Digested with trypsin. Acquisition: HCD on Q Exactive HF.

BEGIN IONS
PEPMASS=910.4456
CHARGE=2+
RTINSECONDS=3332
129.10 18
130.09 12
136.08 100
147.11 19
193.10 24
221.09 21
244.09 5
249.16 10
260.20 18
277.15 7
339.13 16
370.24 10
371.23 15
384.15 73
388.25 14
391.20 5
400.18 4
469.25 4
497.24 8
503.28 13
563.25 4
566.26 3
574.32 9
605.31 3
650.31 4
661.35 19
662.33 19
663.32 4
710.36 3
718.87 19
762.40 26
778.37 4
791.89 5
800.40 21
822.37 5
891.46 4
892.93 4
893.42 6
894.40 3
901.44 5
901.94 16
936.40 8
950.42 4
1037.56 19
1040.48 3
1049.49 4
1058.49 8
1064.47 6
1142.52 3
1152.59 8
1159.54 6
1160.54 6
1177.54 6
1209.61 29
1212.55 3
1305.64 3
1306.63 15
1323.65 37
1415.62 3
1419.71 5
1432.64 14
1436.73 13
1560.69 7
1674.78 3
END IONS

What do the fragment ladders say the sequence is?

The precursor's neutral mass is 1818.877 Da, given m/z 910.4456 and charge 2+.

y series, read from the C-terminus, beginning at water plus a proton (19.018):
y1 147.11: +128.09 = K
y2 260.20: +113.09 = L/I
y3 388.25: +128.05 = Q
y4 503.28: +115.03 = D
y5 574.32: +71.04 = A
y6 661.35: +87.03 = S
y7 762.40: +101.05 = T
y9 1037.56: +275.16 = a gap (could be F + K, in either order)
y10 1152.59: +115.03 = D
y11 1209.61: +57.02 = G
y12 1323.65: +114.04 = N
y13 1436.73: +113.08 = L/I
Between the last y ion and the whole peptide (MH+): 383.15 = a stretch that the mass alone does not identify

b ladder, starting at 1.007 for a proton, read from the N-terminus:
b2 221.09: +220.08 = a gap (could be G + Y, in either order)
b3 384.15: +163.06 = Y
b4 497.24: +113.09 = L/I
b 1058.49: +561.25 = a stretch that the mass alone does not identify
b 1159.54: +101.05 = T
b 1432.64: +273.10 = a gap (could be C(+57.02) + L/I, or S + W, in either order)
b 1560.69: +128.05 = Q
Going from the last b ion to the whole peptide (MH+ minus water): 241.18 = a gap (could be K + L/I, in either order)

Together the steps give <220.08>YLNGD<275.16>TSADQLK, with each open stretch written as its mass. Each L may be isoleucine.

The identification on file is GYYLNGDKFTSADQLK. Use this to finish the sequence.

The gap of 220.08 is GY, calculated 220.085.
The gap of 275.16 is KF, calculated 275.163.
Its calculated mass is 1818.879 Da, and the precursor gives 1818.877.

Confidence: 99%
Labelled peaks: y1-H2O (129.10) | y1-NH3 (130.09) | immonium Y (136.08) | y1 (147.11) | a2 (193.10) | b2 (221.09) | internal DQ (244.09) | internal YL-CO (249.16) | y2 (260.20) | internal YL (277.15) | y3-H2O (370.24) | y3-NH3 (371.23) | b3 (384.15) | y3 (388.25) | internal YLN (391.20) | internal LNGD (400.18) | a4 (469.25) | b4 (497.24) | y4 (503.28) | y5 (574.32) | y11 2+ (605.31) | b12-H2O 2+ (650.31) | y6 (661.35) | y12 2+ (662.33) | y13-NH3 2+ (710.36) | y13 2+ (718.87) | y7 (762.40) | y14-NH3 2+ (791.89) | y14 2+ (800.40) | y8-H2O (891.46) | b8-NH3 (894.40) | prec-H2O 2+ (901.44) | prec-NH3 2+ (901.94) | y9 (1037.56) | b9-H2O (1040.48) | b9 (1058.49) | b10-NH3 (1142.52) | y10 (1152.59) | b10 (1159.54) | b10 iso1 (1160.54) | y11 (1209.61) | y12-H2O (1305.64) | y12-NH3 (1306.63) | y12 (1323.65) | b13-NH3 (1415.62) | y13-NH3 (1419.71) | b13 (1432.64) | y13 (1436.73) | b14 (1560.69)